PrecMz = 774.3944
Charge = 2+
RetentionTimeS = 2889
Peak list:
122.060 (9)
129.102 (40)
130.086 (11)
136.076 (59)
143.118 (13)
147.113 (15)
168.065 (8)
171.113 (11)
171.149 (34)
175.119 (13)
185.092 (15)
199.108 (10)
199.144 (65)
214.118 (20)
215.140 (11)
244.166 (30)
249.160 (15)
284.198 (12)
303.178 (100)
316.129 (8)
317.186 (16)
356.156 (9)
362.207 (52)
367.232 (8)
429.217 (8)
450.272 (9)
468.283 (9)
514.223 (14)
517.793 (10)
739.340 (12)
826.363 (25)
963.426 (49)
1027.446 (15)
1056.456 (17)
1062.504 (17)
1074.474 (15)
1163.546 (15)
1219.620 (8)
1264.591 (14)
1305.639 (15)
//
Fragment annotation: 136.076 [immonium Y], 143.118 [a2], 171.113 [b2], 175.119 [y1], 215.140 [internal IT], 284.198 [b3], 303.178 [y2], 367.232 [b4-H2O], 468.283 [b5-H2O], 739.340 [y6], 826.363 [y7], 963.426 [y8], 1062.504 [y9], 1163.546 [y10], 1264.591 [y11]
Match: GLITTVHSYTGDQR
Est. probability: 0.99
Modified residues: none | Chemical formula: C66H106N20O23 | Calculated mass: 1546.7740 Da | Mass error: +0.2 ppm | Share of listed intensity explained: 44% | Bond coverage: 9 of 13 | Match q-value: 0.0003 | Precursor neutral mass: 1546.774 Da | Residues the ladder does not order: G1-L2, Y9-D12

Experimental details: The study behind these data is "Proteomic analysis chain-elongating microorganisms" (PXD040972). Protease: trypsin. Spectra were acquired by HCD fragmentation; the instrument was Q Exactive.